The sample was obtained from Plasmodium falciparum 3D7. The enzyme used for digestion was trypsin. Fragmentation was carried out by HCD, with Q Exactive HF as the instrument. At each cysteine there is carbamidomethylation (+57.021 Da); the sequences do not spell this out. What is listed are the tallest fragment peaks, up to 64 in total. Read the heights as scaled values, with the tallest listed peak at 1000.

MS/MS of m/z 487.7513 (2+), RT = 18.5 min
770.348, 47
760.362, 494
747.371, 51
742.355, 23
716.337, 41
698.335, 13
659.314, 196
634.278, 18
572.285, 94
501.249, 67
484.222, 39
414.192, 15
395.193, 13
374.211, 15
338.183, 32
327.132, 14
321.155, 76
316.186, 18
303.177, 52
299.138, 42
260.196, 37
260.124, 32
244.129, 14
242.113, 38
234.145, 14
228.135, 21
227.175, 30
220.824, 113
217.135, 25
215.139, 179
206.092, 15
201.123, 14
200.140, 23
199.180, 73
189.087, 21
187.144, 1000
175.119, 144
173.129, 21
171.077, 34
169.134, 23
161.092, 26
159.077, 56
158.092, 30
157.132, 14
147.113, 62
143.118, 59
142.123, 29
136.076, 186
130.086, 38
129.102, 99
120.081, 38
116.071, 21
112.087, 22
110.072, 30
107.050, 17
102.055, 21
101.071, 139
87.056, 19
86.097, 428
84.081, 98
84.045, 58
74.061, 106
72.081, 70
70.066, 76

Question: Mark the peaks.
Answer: y1 +R at 175.119, y2 +Y at 338.183, y3 +Y at 501.249, y4 +A at 572.285, y5 +S at 659.314, y6 +T at 760.362, b2 +TL at 215.139, b3 +T at 316.186, y1-NH3 at 158.092, y2-NH3 at 321.155, y3-NH3 at 484.222, y6-H2O at 742.355, a1 at 74.061, a2 at 187.144, int. SA at 159.077, int. TS-CO at 161.092, int. TS-H2O at 171.077, int. TS at 189.087, int. TSA-H2O at 242.113, int. TSA at 260.124, int. YY-CO at 299.138, int. YY at 327.132, imm(L/I) at 86.097, imm(R-NH3) at 112.087, imm(Y) at 136.076

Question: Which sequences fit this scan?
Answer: TLTSAYYR - 99%

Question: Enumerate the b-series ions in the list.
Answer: b2 and b3.